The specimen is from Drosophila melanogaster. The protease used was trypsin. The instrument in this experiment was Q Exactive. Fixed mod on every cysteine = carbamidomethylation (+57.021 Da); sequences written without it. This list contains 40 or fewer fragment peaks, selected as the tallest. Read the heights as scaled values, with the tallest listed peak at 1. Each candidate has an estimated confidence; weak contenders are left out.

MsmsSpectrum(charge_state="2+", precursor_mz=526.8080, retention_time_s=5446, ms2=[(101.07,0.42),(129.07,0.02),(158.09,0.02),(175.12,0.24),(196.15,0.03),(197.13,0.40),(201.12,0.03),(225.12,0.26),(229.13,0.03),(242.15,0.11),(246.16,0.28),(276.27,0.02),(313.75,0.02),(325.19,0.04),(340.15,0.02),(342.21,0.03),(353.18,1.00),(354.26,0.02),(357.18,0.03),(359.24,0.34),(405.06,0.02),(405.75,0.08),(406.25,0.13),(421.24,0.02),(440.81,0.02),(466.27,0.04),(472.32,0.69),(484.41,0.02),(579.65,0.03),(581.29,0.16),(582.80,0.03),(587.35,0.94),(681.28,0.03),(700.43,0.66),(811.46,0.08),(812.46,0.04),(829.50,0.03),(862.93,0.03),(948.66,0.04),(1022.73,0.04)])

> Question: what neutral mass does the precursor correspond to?
From (m/z − 1.00728) × 2 we get 1051.601 Da.

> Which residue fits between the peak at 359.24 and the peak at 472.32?
The gap amounts to 113.08; the matching residue is leucine or isoleucine (L/I) at residue mass 113.08.

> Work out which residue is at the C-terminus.
Arginine (R).

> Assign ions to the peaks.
{"175.12": "y1 +R", "246.16": "y2 +A", "359.24": "y3 +L", "472.32": "y4 +L", "587.35": "y5 +D", "700.43": "y6 +L", "225.12": "b2 +[Gln->pyro-Glu]-QL", "353.18": "b3 +Q", "581.29": "b5 +LD", "158.09": "y1-NH3", "229.13": "y2-NH3", "811.46": "y7-NH3", "405.75": "y7-H2O++", "197.13": "a2", "325.19": "a3", "242.15": "internal LQ", "357.18": "internal QLD", "101.07": "imm Q"}

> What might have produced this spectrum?
* [Gln->pyro-Glu]-QLQLDLLAR (very strong)